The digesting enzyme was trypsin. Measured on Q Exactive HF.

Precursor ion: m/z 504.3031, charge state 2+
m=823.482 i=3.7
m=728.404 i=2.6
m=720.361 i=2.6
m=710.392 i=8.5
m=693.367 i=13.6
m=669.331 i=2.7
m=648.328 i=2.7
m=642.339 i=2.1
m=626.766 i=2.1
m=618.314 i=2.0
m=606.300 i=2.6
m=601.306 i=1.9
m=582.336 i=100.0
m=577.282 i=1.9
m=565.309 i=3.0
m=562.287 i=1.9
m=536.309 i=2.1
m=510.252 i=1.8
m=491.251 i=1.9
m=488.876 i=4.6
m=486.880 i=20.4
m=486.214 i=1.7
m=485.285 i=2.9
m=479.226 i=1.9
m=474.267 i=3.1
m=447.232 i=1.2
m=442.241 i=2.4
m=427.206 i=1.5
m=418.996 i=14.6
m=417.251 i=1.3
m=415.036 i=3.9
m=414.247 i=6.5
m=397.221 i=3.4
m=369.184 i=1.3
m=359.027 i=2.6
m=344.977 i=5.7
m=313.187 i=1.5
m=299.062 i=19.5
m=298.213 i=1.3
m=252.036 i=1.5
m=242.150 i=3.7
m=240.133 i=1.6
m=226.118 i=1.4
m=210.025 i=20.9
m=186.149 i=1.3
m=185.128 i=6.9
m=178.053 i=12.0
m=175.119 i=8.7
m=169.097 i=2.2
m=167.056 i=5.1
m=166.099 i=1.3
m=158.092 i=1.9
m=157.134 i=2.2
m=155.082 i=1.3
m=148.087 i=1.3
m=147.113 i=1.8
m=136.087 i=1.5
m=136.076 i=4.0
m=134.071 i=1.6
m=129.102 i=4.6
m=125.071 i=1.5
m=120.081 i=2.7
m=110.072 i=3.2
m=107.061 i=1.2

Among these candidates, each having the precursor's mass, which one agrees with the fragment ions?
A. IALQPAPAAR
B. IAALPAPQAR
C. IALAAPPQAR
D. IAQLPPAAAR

A, that is, IALQPAPAAR. Matched b and y ions by option: 8 for A, 3 for B, 5 for C and 6 for D.

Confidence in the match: confident, 99%
Peak labels: [(157.134, "a2"), (158.092, "y1-NH3"), (169.097, "int(PA)"), (175.119, "y1"), (185.128, "b2"), (226.118, "int(QP)"), (240.133, "int(APA)"), (242.150, "int(LQ)"), (298.213, "b3"), (313.187, "int(ALQ)"), (397.221, "y4-NH3"), (414.247, "y4"), (485.285, "y5"), (565.309, "y6-NH3"), (582.336, "y6"), (693.367, "y7-NH3"), (710.392, "y7"), (823.482, "y8")]